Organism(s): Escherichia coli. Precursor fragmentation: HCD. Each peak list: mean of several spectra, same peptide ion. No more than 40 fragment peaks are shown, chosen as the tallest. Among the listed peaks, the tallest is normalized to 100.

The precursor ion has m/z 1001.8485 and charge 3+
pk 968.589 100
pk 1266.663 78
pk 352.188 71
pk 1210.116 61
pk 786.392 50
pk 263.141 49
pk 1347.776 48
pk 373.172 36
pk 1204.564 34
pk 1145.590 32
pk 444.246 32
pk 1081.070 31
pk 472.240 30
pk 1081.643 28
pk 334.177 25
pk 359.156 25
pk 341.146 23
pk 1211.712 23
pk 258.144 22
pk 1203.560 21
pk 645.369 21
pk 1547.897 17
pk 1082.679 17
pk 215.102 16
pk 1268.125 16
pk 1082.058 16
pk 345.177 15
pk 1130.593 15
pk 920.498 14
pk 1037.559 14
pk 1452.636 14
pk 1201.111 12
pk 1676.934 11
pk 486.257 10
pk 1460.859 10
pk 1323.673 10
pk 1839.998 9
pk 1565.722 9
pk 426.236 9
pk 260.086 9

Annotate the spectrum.
645.369 → y6
968.589 → y9 +PLI
1347.776 → y12 +HEL
1460.859 → y13 +L
1547.897 → y14 +S
1676.934 → y15 +E
1839.998 → y16 +Y
920.498 → y16++
1037.559 → y18++ +AY
1081.070 → y19++ +S
1145.590 → y20++ +E
1210.116 → y21++ +E
1266.663 → y22++ +I
215.102 → b2 +VD
359.156 → b4 +SG
472.240 → b5 +I
1201.111 → y21-H2O++
341.146 → b4-H2O
444.246 → a5
258.144 → int. SGI
260.086 → int. DSG
373.172 → int. DSGI

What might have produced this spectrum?
VDSGIIEESAYYESLHELPLIANTIAR
Confidence: 99%
Other candidates: nothing close

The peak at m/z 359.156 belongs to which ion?
The m/z 359.156 peak is b4, meaning the first 4 residues (VDSG), charge 1+.

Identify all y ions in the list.
y6, y9, y12, y13, y14, y15, y16, y18, y19, y20, y21 and y22.

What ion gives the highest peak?
m/z 968.589 is identified as y9, representing the last 9 residues (PLIANTIAR), charge 1+.